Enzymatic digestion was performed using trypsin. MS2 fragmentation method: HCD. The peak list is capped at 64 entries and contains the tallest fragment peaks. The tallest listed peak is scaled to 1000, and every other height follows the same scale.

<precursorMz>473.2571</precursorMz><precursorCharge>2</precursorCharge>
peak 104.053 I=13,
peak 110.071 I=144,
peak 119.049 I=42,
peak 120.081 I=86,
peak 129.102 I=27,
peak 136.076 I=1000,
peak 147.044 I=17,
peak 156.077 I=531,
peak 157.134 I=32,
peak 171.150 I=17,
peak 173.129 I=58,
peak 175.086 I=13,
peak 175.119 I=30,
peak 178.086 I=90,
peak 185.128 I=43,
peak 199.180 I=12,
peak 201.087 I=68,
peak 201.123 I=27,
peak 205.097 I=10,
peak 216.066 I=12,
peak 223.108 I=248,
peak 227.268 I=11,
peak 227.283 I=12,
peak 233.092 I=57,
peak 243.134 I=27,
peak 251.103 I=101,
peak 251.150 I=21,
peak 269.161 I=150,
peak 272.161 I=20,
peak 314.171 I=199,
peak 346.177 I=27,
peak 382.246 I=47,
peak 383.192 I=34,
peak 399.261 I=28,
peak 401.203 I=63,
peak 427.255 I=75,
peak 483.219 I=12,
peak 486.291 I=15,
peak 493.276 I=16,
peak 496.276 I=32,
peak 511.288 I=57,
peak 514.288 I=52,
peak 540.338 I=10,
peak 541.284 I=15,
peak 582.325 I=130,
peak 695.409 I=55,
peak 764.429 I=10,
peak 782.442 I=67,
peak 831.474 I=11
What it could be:
1) YSLAELIH | 0.99
Mods: none; Molecular formula: C44H68N10O13; Calculated monoisotopic mass: 944.4967 Da; Precursor neutral mass: 944.500 Da; Order taken from the database: none
Peak assignments: 110.071 immonium H, 136.076 immonium Y, 156.077 y1, 157.134 internal-LA-CO, 173.129 internal-SL-CO, 185.128 internal-LA, 201.087 internal-AE, 201.123 internal-SL, 223.108 a2, 233.092 b2-H2O, 243.134 internal-EL, 251.103 b2, 251.150 y2-H2O, 269.161 y2, 272.161 internal-SLA, 314.171 internal-LAE, 346.177 b3-H2O, 382.246 y3, 401.203 internal-SLAE, 427.255 internal-LAEL, 493.276 y4-H2O, 511.288 y4, 582.325 y5, 695.409 y6, 764.429 y7-H2O, 782.442 y7